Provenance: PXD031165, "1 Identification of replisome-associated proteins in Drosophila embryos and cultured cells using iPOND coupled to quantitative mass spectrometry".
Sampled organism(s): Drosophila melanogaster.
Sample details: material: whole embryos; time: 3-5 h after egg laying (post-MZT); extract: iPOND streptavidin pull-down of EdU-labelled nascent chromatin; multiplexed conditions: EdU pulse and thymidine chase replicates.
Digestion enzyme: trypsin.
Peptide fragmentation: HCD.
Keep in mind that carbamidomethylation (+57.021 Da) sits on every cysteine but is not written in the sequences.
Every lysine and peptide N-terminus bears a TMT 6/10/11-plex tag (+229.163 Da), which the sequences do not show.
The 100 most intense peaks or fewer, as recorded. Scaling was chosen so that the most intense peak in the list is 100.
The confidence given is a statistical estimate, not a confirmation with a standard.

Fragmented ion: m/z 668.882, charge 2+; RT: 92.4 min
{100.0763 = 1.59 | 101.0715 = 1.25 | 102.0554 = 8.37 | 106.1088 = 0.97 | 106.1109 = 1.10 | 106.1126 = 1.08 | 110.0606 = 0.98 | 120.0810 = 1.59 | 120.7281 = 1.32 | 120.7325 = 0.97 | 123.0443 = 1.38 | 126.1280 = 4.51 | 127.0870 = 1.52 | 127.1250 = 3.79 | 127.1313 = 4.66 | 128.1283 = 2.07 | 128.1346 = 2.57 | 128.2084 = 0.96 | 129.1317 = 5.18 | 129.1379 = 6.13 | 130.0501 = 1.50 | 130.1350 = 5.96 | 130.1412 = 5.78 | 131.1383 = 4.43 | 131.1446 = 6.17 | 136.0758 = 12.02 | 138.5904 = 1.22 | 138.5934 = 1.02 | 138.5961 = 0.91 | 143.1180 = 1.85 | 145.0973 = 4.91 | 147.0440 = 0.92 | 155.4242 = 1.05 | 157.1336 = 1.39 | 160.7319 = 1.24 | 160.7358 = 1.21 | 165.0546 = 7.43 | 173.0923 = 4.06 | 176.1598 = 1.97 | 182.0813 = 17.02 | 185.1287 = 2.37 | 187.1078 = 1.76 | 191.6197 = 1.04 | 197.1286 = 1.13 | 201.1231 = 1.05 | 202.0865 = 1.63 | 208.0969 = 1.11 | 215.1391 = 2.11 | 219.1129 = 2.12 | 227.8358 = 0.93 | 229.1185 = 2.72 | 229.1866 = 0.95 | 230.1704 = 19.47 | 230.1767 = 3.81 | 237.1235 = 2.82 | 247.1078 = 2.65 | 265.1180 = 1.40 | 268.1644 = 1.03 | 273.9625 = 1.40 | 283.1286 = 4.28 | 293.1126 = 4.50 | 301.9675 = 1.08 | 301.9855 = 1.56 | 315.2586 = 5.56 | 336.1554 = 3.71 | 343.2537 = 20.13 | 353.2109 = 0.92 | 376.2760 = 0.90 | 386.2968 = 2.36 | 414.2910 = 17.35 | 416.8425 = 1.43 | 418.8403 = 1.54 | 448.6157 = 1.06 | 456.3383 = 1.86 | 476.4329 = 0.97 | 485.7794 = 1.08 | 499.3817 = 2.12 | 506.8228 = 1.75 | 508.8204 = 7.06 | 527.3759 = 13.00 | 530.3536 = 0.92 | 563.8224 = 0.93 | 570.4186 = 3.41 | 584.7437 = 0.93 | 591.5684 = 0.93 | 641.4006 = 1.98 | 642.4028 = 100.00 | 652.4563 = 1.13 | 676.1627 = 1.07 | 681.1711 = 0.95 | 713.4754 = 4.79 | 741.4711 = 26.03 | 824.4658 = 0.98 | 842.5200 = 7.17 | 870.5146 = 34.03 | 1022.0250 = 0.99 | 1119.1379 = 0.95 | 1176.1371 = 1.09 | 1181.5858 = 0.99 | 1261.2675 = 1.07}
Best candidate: LALDVEIATY
Posterior probability: 99%
Formula: C59[13C]4H102N11[15N]O19; Calculated mass: 1335.7489 Da; Explained intensity: 78%; Bonds covered: 8 of 9; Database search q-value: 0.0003; Observed mass: 1335.749 Da; Order not fixed by the main ion series: I7-A8
Identified fragments:
182.08 → y1
283.13 → y2
343.25 → b1
414.29 → b2
527.38 → b3
642.40 → b4
741.47 → b5
870.51 → b6
265.12 → y2-H2O
336.16 → y3-H2O
315.26 → a1
386.30 → a2
499.38 → a3
713.48 → a5
842.52 → a6
145.10 → int(AT-CO)
157.13 → int(AL-CO)
173.09 → int(AT)
185.13 → int(AL)
201.12 → int(LD-CO)
229.12 → int(LD)
102.06 → Imm-E
136.08 → Imm-Y
230.17 → tag ion
126.13 → tag reporter
127.13 → tag reporter
127.13 → tag reporter
128.13 → tag reporter
128.13 → tag reporter
129.13 → tag reporter
129.14 → tag reporter
130.14 → tag reporter
130.14 → tag reporter
131.14 → tag reporter
131.14 → tag reporter